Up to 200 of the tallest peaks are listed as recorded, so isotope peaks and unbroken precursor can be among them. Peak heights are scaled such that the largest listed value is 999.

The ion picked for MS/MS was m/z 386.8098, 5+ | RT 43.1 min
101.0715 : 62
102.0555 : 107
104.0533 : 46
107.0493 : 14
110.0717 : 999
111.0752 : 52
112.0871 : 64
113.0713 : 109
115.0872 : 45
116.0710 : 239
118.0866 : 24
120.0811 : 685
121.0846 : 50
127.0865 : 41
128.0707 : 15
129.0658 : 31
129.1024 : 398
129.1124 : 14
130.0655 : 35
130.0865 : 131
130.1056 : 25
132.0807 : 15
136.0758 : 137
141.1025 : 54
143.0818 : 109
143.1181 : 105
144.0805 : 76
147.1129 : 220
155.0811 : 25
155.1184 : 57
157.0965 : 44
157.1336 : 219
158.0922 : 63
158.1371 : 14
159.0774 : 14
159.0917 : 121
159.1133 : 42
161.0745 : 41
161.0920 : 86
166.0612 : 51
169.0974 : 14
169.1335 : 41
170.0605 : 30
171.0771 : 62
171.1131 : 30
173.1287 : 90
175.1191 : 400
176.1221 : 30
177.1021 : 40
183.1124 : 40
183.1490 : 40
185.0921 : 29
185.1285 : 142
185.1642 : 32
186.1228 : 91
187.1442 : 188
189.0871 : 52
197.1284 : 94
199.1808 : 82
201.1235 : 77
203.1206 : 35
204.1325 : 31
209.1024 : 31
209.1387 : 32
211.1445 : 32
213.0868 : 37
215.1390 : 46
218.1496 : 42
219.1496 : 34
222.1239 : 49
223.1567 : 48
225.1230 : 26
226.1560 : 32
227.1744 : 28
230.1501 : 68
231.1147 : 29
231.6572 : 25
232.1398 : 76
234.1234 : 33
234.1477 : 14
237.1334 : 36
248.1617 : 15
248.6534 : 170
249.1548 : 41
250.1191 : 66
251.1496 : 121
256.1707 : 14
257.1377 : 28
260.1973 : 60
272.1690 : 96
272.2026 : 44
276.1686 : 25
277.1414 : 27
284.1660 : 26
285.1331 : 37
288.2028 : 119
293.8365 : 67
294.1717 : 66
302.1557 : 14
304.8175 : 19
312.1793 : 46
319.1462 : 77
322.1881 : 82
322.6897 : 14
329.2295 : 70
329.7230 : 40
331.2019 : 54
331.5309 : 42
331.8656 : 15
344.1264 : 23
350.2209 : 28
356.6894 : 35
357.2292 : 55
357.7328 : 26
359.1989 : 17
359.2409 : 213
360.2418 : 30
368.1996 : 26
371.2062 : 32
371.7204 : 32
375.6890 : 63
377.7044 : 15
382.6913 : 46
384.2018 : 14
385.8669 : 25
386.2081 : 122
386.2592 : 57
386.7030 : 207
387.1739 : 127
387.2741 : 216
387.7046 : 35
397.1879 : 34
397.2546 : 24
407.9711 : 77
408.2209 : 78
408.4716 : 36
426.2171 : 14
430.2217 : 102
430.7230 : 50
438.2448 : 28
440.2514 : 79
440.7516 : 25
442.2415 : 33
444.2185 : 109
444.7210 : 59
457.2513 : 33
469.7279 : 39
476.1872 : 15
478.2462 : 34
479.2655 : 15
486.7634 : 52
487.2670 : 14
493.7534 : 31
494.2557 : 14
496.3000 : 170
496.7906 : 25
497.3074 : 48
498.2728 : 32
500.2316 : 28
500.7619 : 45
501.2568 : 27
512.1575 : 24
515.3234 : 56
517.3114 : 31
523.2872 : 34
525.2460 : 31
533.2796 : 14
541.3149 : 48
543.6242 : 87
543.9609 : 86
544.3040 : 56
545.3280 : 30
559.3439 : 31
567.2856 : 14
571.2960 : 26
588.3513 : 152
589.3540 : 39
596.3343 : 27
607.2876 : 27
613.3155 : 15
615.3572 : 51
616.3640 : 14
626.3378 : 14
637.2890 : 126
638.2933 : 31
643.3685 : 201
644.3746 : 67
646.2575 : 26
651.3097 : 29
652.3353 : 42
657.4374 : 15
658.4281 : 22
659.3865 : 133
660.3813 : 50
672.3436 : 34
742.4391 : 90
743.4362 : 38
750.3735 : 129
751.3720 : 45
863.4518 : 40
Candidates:
1. STLHRPMDLHVFHALR (prob. 0.99)
Mods: none | Calculated monoisotopic mass: 1929.0156 Da | Error: -1.5 ppm | Cleavages seen: 10 of 15 | Protein: Prolow-density lipoprotein receptor-related protein 1 (LRP1, Q07954) | Organism: Homo sapiens | Measured neutral mass: 1929.013 Da | Residues the ladder does not order: S1-T2, H4-D8
Annotation: 104.0533 [immonium M], 110.0717 [immonium H], 111.0752 [immonium H 13C], 112.0871 [immonium R-NH3], 120.0811 [immonium F], 121.0846 [immonium F 13C], 129.1124 [immonium R], 158.0922 [y1-NH3], 161.0920 [a2], 171.0771 [b2-H2O], 175.1191 [y1], 176.1221 [y1 13C], 189.0871 [b2], 248.6534 [y4²⁺], 249.1548 [y4²⁺ 13C], 288.2028 [y2], 293.8365 [y7³⁺], 294.1717 [y7³⁺ 13C], 322.1881 [y5²⁺], 322.6897 [y5²⁺ 13C], 331.5309 [y8³⁺], 331.8656 [y8³⁺ 13C], 344.1264 [internal PMD], 350.2209 [internal LHV], 359.2409 [y3], 360.2418 [y3 13C], 371.7204 [y6²⁺], 384.2018 [internal HVF], 440.2514 [y7²⁺], 440.7516 [y7²⁺ 13C], 469.7279 [b8²⁺], 496.3000 [y4], 496.7906 [y8²⁺], 497.3074 [y4 13C], 500.2316 [internal RPMD], 543.6242 [y13³⁺], 543.9609 [y13³⁺ 13C], 626.3378 [y5-NH3], 643.3685 [y5], 644.3746 [y5 13C], 742.4391 [y6], 743.4362 [y6 13C]

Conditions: The sample was obtained from Homo sapiens. Conditions of this sample: material: liver tissue; method: LC-MS/MS, Q Exactive HF. MS/MS fragmentation: HCD.